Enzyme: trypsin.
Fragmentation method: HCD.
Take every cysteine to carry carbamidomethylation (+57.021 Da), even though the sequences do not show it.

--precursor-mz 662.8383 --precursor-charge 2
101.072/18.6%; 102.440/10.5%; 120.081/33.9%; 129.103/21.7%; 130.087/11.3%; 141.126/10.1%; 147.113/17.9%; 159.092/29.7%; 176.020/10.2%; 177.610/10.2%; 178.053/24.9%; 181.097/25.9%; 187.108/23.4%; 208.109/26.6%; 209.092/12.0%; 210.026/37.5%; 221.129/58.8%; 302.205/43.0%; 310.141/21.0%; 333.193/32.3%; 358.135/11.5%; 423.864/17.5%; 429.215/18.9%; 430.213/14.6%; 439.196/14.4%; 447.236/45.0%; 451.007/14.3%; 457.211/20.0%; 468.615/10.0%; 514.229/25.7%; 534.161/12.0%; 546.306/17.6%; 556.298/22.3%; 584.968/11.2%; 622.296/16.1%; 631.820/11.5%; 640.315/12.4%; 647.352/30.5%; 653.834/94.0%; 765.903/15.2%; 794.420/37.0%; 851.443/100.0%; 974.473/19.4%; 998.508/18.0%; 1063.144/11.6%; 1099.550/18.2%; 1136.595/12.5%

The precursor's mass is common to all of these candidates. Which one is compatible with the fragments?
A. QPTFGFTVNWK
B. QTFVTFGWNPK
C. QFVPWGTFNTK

Best fit: A

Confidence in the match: 99%
Marked peaks: 147.113 = y1, 333.193 = y2, 447.236 = y3, 546.306 = y4, 647.352 = y5, 794.420 = y6, 851.443 = y7, 998.508 = y8, 1099.550 = y9, 129.103 = y1-H2O, 130.087 = y1-NH3, 430.213 = y3-NH3, 208.109 = b2-H2O, 209.092 = b2-NH3, 310.141 = b3-NH3, 457.211 = b4-NH3, 514.229 = b5-NH3, 974.473 = b9-H2O, 101.072 = a1, 653.834 = precursor-H2O 2+, 120.081 = Imm-F, 159.092 = Imm-W